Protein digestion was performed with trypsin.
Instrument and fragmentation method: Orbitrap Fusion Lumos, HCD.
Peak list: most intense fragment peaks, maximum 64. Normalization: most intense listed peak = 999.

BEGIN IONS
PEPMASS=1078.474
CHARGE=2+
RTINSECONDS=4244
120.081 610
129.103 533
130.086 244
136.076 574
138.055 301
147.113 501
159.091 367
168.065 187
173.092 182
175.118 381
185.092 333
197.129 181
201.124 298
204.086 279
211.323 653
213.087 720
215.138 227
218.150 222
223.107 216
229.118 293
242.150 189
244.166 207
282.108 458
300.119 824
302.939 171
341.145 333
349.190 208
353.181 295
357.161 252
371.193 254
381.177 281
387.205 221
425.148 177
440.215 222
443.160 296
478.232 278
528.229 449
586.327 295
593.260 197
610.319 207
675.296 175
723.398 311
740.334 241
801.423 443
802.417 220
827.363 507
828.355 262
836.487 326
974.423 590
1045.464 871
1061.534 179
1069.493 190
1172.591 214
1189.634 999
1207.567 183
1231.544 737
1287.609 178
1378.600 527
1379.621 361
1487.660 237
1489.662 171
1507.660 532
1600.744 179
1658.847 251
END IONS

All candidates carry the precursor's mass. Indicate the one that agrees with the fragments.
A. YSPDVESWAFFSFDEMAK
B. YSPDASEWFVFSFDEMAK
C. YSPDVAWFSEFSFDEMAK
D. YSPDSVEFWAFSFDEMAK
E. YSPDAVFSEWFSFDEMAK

Candidate D, YSPDSVEFWAFSFDEMAK.

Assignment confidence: 0.99
What each peak is: 147.113 -> y1 +K, 218.150 -> y2 +A, 349.190 -> y3 +M, 478.232 -> y4 +E, 593.260 -> y5 +D, 740.334 -> y6 +F, 827.363 -> y7 +S, 974.423 -> y8 +F, 1045.464 -> y9 +A, 1231.544 -> y10 +W, 1378.600 -> y11 +F, 1507.660 -> y12 +E, 129.103 -> y1-H2O, 130.086 -> y1-NH3, 201.124 -> y2-NH3, 223.107 -> a2, 282.108 -> internal SPD-H2O, 300.119 -> internal SPD, 528.229 -> internal PDSVE, 675.296 -> internal PDSVEF, 120.081 -> immonium F, 136.076 -> immonium Y, 159.091 -> immonium W